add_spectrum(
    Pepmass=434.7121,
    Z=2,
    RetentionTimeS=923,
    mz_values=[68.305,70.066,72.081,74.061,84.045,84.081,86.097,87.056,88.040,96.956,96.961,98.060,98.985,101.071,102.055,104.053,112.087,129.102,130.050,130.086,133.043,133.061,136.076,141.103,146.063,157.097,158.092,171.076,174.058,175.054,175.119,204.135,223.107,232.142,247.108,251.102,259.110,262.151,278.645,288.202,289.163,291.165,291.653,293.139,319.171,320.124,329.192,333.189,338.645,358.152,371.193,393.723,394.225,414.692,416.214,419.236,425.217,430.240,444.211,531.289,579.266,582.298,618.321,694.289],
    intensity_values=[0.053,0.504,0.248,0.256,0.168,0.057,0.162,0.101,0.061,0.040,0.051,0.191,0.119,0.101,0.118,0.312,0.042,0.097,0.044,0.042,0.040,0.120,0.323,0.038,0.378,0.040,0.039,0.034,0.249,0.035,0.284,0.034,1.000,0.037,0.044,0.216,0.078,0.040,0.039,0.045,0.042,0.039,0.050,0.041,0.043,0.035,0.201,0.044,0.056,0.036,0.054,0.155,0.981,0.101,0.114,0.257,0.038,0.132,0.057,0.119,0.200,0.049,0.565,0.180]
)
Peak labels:
175.119  y1 +R
232.142  y2 +G
329.192  y3 +P
430.240  y4 +T
531.289  y5 +T
618.321  y6 +S
251.102  b2 +SY
158.092  y1-NH3
320.124  b3-H2O
223.107  a2
70.066  P immonium
74.061  T immonium
112.087  R-NH3 immonium
136.076  Y immonium
Sequences that fit: {"SYSTTPGR": "99%"}
Modified residues: none
Elemental formula: C36H57N11O14
Calculated monoisotopic mass: 867.4086 Da
Matched intensity: 40%
Cleavages seen: 6 of 7
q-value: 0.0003
Organism: Homo sapiens
Cleavage: one end was not made by the enzyme
Residues the ladder does not order: S1-Y2

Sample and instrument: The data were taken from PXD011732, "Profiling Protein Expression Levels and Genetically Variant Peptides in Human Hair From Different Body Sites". Taxon: Homo sapiens. Digestion: trypsin. Mass spectrometer: Q Exactive. Fragmentation method: HCD.